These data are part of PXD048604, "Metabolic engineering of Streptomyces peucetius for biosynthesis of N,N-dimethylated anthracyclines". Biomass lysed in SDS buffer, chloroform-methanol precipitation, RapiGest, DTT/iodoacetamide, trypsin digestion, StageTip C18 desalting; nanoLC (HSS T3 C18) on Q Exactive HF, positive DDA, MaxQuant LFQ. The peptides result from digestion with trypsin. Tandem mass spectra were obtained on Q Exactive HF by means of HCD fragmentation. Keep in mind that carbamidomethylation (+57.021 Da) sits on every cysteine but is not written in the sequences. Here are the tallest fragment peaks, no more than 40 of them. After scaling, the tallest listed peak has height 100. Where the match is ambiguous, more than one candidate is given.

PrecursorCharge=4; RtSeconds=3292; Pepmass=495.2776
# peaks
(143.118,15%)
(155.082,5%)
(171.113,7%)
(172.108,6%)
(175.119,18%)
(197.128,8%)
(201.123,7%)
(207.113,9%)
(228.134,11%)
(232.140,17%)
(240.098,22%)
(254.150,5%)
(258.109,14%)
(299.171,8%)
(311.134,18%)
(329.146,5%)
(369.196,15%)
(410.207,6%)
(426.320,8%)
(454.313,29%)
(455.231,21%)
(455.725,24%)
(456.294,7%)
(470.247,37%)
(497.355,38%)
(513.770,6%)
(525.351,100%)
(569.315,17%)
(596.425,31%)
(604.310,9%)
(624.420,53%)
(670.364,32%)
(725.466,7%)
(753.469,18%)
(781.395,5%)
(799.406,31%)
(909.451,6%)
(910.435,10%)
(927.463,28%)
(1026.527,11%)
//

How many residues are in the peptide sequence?
The peptide is 18 residues long.

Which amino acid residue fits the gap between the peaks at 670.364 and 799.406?
The separation is 129.042, consistent with glutamate (E) at residue mass 129.043.

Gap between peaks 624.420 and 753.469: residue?
The match is glutamate (E): gap 129.049, residue mass 129.043.

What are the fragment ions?
175.119 (y1), 232.140 (y2), 369.196 (y3), 470.247 (y4), 569.315 (y5), 670.364 (y6), 799.406 (y7), 927.463 (y8), 1026.527 (y9), 513.770 (y9 2+), 454.313 (b4), 525.351 (b5), 624.420 (b6), 753.469 (b7), 781.395 (y7-H2O), 909.451 (y8-H2O), 910.435 (y8-NH3), 455.231 (y8-H2O 2+), 455.725 (y8-NH3 2+), 604.310 (y11-H2O 2+), 426.320 (a4), 497.355 (a5), 596.425 (a6), 725.466 (a7), 143.118 (internal-AV-CO), 171.113 (internal-AV), 201.123 (internal-TV), 228.134 (internal-VQ), 240.098 (internal-EQ-H2O), 258.109 (internal-EQ), 299.171 (internal-QAV), 311.134 (internal-EQA-H2O), 329.146 (internal-EQA)

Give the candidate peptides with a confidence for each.
RLLAAVEQAVQETVTHGR
Est. probability: 0.99

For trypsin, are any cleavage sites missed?
Yes, 1; the enzyme did not cut after R1.

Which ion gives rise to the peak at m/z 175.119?
m/z 175.119 corresponds to y1, i.e. the last residue (R), charge 1+.

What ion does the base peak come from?
m/z 525.351 is b5: the first 5 residues (RLLAA), charge 1+.

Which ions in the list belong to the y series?
y1, y2, y3, y4, y5, y6, y7, y8 and y9.